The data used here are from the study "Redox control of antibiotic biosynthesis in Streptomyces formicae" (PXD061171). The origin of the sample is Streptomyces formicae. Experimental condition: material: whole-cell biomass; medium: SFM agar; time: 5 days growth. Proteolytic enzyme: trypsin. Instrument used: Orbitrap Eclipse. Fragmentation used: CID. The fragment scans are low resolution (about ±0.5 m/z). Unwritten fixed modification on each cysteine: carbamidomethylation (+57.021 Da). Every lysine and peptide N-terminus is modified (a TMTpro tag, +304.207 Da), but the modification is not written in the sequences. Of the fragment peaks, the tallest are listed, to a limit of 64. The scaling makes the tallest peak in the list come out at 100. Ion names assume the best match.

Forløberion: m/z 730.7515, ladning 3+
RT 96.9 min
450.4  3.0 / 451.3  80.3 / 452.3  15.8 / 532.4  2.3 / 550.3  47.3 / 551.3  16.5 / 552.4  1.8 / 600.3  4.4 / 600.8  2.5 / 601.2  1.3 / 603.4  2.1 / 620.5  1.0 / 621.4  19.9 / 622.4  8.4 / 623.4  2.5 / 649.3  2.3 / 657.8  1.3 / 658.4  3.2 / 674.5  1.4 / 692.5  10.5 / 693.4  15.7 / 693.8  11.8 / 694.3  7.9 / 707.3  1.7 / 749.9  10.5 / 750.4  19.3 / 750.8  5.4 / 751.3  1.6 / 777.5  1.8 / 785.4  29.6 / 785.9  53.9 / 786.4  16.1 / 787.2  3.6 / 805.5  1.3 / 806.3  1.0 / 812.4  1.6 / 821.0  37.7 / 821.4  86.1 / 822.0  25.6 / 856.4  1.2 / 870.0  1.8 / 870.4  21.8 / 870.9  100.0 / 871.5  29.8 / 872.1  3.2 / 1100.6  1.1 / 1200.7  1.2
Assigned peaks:
870.9 → b15(2+)
451.3 → y1
785.9 → b13(2+)
550.3 → y2
821.0 → b14(2+)
621.4 → y3
750.4 → b12(2+)
551.3 → y2 iso1
452.3 → y1 iso1
693.4 → b11(2+)
692.5 → y4
622.4 → y3 iso1
600.3 → b9(2+)
623.4 → b3
532.4 → y2-H2O
603.4 → y3-H2O
1100.6 → b8
First choice: NGFYGSGLVDALAAVK (0.99)
Modified residues: only the fixed ones
Calculated monoisotopic mass: 2189.2341 Da
Mass error: -0.7 ppm
Share of listed intensity explained: 61%
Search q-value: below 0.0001
From protein: Secreted subtilisin-like protease (KY5_1731, A0A291Q4X0)
Neutral mass: 2189.233 Da
Order taken from the database: N1-F3, Y4-L8, D10-A11